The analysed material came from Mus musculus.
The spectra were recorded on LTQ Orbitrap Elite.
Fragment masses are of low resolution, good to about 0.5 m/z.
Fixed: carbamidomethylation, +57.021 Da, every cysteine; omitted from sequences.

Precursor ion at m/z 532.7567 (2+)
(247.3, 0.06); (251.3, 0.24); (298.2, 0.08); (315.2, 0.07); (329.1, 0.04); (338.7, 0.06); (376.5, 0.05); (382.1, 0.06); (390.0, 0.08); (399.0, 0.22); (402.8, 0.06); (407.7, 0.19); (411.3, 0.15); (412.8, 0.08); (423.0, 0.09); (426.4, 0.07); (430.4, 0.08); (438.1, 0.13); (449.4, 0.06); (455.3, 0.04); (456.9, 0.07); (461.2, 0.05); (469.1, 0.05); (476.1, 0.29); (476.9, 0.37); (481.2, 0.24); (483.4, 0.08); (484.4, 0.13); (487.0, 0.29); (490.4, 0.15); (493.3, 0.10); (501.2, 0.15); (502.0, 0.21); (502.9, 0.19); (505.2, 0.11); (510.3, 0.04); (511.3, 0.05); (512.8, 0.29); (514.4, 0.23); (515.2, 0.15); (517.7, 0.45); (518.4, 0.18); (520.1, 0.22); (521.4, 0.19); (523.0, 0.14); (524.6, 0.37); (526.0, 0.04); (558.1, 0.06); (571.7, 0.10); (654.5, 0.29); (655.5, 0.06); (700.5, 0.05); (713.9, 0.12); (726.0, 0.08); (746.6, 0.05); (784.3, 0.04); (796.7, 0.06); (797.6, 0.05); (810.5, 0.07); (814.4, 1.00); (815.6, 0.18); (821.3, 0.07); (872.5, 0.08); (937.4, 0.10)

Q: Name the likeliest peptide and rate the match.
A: IHCHSPSAR
Posterior probability: 0.99

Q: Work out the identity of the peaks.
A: b2 251.3, y7^2 407.7, b3 411.3, y4 430.4, y5 517.7, y6 654.5, y6 M+1 655.5, y7 814.4, b8-18 872.5